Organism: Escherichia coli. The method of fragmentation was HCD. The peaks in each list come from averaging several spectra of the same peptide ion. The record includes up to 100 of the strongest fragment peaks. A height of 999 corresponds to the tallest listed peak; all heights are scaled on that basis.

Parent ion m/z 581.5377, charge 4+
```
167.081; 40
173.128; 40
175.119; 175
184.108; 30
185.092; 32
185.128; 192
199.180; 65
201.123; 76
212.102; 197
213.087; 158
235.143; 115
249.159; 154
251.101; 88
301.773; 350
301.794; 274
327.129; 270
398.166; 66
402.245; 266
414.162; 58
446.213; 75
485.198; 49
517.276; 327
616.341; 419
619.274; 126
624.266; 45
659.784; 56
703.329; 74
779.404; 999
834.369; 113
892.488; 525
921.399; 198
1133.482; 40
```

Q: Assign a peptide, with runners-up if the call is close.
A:
- PNPHAWMSPDNALIYVDNIR	0.99

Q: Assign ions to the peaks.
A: 175.119 is y1, 402.245 is y3, 517.276 is y4, 616.341 is y5, 779.404 is y6, 892.488 is y7, 212.102 is b2, 446.213 is b4, 703.329 is b6, 834.369 is b7, 921.399 is b8, 1133.482 is b10, 624.266 is b11 2+, 659.784 is b12 2+, 184.108 is a2, 167.081 is internal-SP-H2O, 185.092 is internal-SP, 185.128 is internal-AL, 213.087 is internal-PD, 327.129 is internal-PDN, 398.166 is internal-PDNA, 414.162 is internal-SPDN